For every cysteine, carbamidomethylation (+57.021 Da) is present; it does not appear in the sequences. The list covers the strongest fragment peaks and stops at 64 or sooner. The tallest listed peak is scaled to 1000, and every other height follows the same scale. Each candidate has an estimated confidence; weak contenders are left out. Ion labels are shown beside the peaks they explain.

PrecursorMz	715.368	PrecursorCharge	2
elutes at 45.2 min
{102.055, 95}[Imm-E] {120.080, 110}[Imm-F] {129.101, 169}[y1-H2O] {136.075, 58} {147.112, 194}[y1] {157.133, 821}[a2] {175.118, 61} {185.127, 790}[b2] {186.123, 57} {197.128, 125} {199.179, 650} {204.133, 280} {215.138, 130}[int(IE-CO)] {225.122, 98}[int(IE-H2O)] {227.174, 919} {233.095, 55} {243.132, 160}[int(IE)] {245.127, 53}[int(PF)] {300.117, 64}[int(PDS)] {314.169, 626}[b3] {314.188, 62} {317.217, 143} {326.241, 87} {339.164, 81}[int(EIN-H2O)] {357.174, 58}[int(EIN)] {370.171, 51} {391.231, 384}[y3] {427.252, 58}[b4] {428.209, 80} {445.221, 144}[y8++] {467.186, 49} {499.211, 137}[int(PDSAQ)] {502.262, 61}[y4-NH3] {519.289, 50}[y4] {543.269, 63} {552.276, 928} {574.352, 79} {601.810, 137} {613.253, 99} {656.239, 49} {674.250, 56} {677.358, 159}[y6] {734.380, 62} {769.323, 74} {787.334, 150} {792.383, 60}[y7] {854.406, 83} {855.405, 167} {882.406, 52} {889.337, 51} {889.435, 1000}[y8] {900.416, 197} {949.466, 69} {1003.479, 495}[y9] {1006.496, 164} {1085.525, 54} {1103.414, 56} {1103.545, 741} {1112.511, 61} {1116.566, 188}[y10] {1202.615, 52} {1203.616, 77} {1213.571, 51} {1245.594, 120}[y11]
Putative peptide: AIEINPDSAQPFK, probability 99%
Explained intensity: 50%
Backbone bonds with an ion: 9 of 12
Source protein: Hsc70-interacting protein-like isoform X1 (LOC116288312, A0A6P8H644)
Location: 184-196
Neutral mass: 1428.721 Da
Residues whose order the peaks leave open: A1-I2, S8-A9, P11-F12

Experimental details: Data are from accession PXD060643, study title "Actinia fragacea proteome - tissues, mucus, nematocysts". The specimen is from Actinia fragacea. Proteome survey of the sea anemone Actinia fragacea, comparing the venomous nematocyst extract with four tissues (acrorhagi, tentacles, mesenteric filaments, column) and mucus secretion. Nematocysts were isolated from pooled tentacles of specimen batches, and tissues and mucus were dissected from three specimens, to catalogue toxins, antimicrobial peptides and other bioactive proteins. Conditions of this sample: extract: SDT buffer protein extract, trypsin digest. Peptides were produced with trypsin as the protease. The mass spectrometer was Q Exactive HF.